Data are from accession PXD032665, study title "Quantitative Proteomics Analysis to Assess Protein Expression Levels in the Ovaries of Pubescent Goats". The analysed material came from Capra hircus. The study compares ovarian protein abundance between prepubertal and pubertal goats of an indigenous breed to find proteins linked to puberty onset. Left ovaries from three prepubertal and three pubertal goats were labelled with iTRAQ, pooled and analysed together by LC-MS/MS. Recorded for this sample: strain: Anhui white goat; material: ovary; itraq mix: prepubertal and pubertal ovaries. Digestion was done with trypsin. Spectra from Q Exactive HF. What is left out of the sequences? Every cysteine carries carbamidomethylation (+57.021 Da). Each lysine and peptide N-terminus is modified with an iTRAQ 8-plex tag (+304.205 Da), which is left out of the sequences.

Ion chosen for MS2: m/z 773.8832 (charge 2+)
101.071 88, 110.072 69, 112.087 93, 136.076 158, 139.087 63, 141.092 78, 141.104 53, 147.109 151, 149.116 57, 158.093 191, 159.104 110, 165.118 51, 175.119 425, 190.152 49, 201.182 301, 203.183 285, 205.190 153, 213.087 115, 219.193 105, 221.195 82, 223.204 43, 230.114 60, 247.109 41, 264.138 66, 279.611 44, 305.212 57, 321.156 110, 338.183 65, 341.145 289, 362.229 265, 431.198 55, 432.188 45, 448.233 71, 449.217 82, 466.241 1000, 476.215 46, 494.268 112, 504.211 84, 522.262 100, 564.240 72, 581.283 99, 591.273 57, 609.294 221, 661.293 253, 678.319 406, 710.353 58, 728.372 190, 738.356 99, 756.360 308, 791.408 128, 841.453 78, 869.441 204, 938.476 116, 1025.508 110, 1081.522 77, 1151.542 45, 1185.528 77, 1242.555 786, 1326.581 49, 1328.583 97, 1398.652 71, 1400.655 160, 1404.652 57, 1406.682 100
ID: GCSFLPDQYR
Assignment confidence: secure
Runners-up: none
Precursor error: -2.2 ppm
Matched intensity: 60%
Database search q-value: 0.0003
Observed mass: 1545.752 Da
Peak annotations: 466.24 (y3), 175.12 (y1), 678.32 (y5), 756.36 (b4), 341.15 (internal PDQ), 362.23 (b1), 661.29 (y5-NH3), 609.29 (b3), 869.44 (b5), 158.09 (y1-NH3), 728.37 (a4), 136.08 (imm Y), 791.41 (y6), 938.48 (y7), 213.09 (internal PD), 494.27 (a2), 321.16 (y2-NH3), 1025.51 (y8), 522.26 (b2), 738.36 (b4-H2O), 112.09 (imm R-NH3), 101.07 (imm Q), 504.21 (internal PDQY), 449.22 (y3-NH3), 841.45 (a5), 1185.53 (y9), 1081.52 (b7), 564.24 (y4-NH3), 338.18 (y2), 305.21 (whole tag)